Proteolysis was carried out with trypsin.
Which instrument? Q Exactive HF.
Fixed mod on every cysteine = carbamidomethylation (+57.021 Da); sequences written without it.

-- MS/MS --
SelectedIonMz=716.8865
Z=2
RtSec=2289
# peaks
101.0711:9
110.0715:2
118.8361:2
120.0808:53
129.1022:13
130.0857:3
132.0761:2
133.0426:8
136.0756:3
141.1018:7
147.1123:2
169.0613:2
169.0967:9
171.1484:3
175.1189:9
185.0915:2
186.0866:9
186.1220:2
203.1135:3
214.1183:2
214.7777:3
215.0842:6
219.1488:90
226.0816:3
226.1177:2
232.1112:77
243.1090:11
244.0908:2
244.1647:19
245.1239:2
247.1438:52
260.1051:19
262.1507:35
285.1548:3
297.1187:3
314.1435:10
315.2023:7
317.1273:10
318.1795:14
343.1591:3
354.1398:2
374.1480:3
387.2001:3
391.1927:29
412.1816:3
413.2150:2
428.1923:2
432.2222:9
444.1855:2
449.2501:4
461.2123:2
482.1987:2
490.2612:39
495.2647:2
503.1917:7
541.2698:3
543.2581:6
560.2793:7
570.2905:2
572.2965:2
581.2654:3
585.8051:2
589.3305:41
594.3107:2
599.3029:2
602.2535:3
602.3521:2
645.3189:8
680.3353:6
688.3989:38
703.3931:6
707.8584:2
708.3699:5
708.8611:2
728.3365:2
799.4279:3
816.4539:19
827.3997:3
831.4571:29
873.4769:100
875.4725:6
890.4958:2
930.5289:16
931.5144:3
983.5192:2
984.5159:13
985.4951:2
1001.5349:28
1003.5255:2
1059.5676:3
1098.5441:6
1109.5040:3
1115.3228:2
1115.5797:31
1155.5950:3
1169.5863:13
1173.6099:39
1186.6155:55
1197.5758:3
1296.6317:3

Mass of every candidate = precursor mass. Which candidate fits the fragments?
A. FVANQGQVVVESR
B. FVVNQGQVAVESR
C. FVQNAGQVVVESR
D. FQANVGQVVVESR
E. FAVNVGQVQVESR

The answer is A. The b and y ions that match come to 15 for A, 6 for B, 11 for C, 10 for D and 8 for E.

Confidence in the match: 0.90
Fragment annotation:
imm. Q 101.0711
imm. F 120.0808
y1 175.1189
AN internal 186.0866
a2 219.1488
NQ internal 243.1090
y2-NH3 245.1239
b2 247.1438
y2 262.1507
VAN internal 285.1548
ANQ internal 314.1435
b3 318.1795
y3 391.1927
VANQ internal 413.2150
b4 432.2222
y4 490.2612
b5-NH3 543.2581
b5 560.2793
y5 589.3305
y6 688.3989
precursor-NH3++ 708.3699
b7-NH3 728.3365
y7-NH3 799.4279
y7 816.4539
b8-NH3 827.3997
y8 873.4769
y9-H2O 983.5192
y9-NH3 984.5159
y9 1001.5349
y10-NH3 1098.5441
y10 1115.5797
y11-NH3 1169.5863
y11 1186.6155
Probable second peptide in the scan: CVGGEVGATSSLAPK/2 at m/z 716.86, with y1 147.1123, y2 244.1647, b2 260.1051, y3 315.2023, b3 317.1273, b4 374.1480, b5 503.1917, y6 602.3521, y7 703.3931, y9 831.4571, y10 930.5289, y11 1059.5676, y13 1173.6099